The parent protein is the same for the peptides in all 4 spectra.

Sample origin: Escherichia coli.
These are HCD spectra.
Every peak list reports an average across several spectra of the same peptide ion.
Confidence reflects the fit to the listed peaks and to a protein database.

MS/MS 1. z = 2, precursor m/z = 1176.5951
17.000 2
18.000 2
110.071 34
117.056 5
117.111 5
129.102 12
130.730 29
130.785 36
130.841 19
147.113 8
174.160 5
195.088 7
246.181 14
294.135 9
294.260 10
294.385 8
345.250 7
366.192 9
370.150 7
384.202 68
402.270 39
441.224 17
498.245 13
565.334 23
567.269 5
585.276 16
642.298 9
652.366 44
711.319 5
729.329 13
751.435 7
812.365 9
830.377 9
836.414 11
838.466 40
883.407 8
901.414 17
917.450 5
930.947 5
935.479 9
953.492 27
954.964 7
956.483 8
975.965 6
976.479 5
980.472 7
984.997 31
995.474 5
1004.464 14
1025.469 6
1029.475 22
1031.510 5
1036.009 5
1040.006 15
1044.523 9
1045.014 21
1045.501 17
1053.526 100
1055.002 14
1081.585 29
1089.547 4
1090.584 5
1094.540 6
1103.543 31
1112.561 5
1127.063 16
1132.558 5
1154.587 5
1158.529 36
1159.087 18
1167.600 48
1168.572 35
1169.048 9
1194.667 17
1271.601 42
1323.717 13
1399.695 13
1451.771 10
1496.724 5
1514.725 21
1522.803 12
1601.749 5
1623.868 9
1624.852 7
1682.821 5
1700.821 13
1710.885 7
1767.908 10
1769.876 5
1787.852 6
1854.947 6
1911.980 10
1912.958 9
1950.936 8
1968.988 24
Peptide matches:
1. VFHGGSGSTAQEIKDSVSYGVVK - 99%
Annotation: y1 at 147.113; y2 at 246.181; y3 at 345.250; y4 at 402.270; y5 at 565.334; y6 at 652.366; y7 at 751.435; y8 at 838.466; y9 at 953.492; y10 at 1081.585; y11 at 1194.667; y12 at 1323.717; y13 at 1451.771; y14 at 1522.803; y15 at 1623.868; y16 at 1710.885; y17 at 1767.908; y18 at 1854.947; y19 at 1911.980; y19(2+) at 956.483; y20 at 1968.988; y20(2+) at 984.997; y21(2+) at 1053.526; y22(2+) at 1127.063; b3 at 384.202; b4 at 441.224; b5 at 498.245; b6 at 585.276; b7 at 642.298; b8 at 729.329; b9 at 830.377; b10 at 901.414; b11 at 1029.475; b13 at 1271.601; b14 at 1399.695; b15 at 1514.725; b16 at 1601.749; b17 at 1700.821; b18 at 1787.852; b19(2+) at 975.965; b20(2+) at 1004.464; b22(2+) at 1103.543; y1-18 at 129.102; y9-18 at 935.479; y20-17(2+) at 976.479; y21-18(2+) at 1044.523; b3-18 at 366.192; b6-18 at 567.269; b8-18 at 711.319; b9-18 at 812.365; b10-18 at 883.407; b15-18 at 1496.724; b17-18 at 1682.821; b20-18(2+) at 995.474; b21-17(2+) at 1045.501; b22-18(2+) at 1094.540; int HG at 195.088; imm. H at 110.071; y21-18(2+) M+1 at 1045.014; y15 M+1 at 1624.852; y19 M+1 at 1912.958

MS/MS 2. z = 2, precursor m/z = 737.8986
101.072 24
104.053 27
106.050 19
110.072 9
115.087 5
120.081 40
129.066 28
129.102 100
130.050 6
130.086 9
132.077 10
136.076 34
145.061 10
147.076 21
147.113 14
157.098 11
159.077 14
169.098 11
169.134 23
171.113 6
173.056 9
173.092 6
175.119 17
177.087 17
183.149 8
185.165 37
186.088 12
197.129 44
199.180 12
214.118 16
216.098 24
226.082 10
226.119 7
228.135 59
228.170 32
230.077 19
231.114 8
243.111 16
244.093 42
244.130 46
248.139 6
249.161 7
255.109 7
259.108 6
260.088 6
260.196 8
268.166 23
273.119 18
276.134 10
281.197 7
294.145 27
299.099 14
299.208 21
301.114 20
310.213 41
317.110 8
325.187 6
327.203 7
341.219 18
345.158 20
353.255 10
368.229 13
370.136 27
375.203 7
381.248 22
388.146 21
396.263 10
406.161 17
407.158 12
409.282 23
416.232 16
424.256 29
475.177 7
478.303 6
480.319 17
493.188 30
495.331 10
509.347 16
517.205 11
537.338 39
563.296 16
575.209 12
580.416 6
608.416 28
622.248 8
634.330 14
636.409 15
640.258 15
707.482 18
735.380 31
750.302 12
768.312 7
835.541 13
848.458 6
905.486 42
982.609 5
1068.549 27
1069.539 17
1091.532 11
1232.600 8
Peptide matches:
1. VKAPVIVQFSN(+0.98)GGAS - 99%
Annotation: y1 at 106.050; y2 at 177.087; y5 at 406.161; y6 at 493.188; y7 at 640.258; y8 at 768.312; b2 at 228.170; b3 at 299.208; b4 at 396.263; b5 at 495.331; b6 at 608.416; b7 at 707.482; b8 at 835.541; b9 at 982.609; y2-18 at 159.077; y3-18 at 216.098; y4-18 at 273.119; y5-18 at 388.146; y6-18 at 475.177; y7-18 at 622.248; y8-18 at 750.302; b3-18 at 281.197; b5-17 at 478.303; a6 at 580.416; int GGA at 186.088; int N(+0.98)GG at 230.077; int SN(+0.98)G at 260.088; int APV at 268.166; int N(+0.98)GGA at 301.114; int PVI at 310.213; int SN(+0.98)GG at 317.110; int IVQ at 341.219; int VQF at 375.203; int APVI at 381.248; int FSN(+0.98)G at 407.158; int PVIV at 409.282; int PVIVQ at 537.338; imm. Q at 101.072; imm. F at 120.081

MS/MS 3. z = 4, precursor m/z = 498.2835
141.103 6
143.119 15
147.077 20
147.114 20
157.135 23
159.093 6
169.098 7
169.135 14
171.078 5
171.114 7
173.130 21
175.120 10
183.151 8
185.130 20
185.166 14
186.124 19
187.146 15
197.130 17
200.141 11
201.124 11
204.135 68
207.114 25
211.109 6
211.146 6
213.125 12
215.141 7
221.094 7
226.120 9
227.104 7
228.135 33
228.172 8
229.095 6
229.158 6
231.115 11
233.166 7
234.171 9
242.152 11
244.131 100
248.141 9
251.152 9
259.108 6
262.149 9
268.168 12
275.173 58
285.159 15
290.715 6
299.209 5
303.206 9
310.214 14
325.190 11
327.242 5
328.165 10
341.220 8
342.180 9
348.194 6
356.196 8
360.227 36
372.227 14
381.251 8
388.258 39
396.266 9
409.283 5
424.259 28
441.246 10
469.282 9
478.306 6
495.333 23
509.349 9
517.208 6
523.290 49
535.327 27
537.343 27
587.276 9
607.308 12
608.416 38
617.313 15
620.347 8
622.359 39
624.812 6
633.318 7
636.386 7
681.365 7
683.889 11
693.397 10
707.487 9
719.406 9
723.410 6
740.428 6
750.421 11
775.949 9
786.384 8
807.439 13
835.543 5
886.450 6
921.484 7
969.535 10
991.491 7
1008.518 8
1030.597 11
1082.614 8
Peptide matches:
1. VKAPVIVQFSNGGASFIAGK - 99%
Annotation: y1 at 147.114; y2 at 204.135; y3 at 275.173; y4 at 388.258; y5 at 535.327; y5(2+) at 268.168; y6 at 622.359; y7 at 693.397; y8 at 750.421; y9 at 807.439; y10 at 921.484; y11 at 1008.518; b2 at 228.172; b3 at 299.209; b4 at 396.266; b5 at 495.333; b6 at 608.416; b7 at 707.487; b8 at 835.543; y2-18 at 186.124; y11-17 at 991.491; y13-18(2+) at 633.318; b2-17 at 211.146; b3-18(2+) at 141.103; b5-17 at 478.306; b15-18(2+) at 719.406; int NGG at 229.095; int IAG at 242.152; int SNG at 259.108; int PVI at 310.214; int IVQ at 341.220; int SFI at 348.194; int APVI at 381.251; int PVIV at 409.283; int PVIVQ at 537.343

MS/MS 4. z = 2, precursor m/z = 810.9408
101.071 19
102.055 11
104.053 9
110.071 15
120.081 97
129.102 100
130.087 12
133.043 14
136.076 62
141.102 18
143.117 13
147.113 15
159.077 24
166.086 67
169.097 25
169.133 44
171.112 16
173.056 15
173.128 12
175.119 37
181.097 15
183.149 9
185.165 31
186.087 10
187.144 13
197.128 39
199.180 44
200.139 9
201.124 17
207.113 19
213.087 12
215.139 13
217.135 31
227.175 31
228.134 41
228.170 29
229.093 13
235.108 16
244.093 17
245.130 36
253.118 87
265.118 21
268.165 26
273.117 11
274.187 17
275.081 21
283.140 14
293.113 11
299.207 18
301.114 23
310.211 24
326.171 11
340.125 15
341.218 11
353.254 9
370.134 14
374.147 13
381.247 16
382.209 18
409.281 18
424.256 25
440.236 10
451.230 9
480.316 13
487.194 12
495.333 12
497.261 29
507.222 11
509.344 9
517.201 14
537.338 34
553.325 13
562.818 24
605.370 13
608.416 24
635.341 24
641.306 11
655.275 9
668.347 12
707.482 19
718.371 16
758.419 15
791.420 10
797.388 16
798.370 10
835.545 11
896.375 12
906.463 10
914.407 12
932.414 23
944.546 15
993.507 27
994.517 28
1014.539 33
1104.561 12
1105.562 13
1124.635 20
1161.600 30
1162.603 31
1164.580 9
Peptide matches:
1. VKAPVIVQFSNGGASF - 99%
Annotation: y1 at 166.086; y2 at 253.118; y9 at 914.407; b2 at 228.170; b3 at 299.207; b5 at 495.333; b6 at 608.416; b7 at 707.482; b8 at 835.545; y2-18 at 235.108; y9-18 at 896.375; imm. Q at 101.071; imm. F at 120.081

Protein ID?
Fructose-bisphosphate aldolase class 2 (fbaA, P0AB71).

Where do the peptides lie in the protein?
VKAPVIVQFSNGGAS (53-67), VKAPVIVQFSNGGASF (53-68), VKAPVIVQFSNGGASFIAGK (53-72), VFHGGSGSTAQEIKDSVSYGVVK (263-285).

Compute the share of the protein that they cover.
43 out of 359 residues (12%).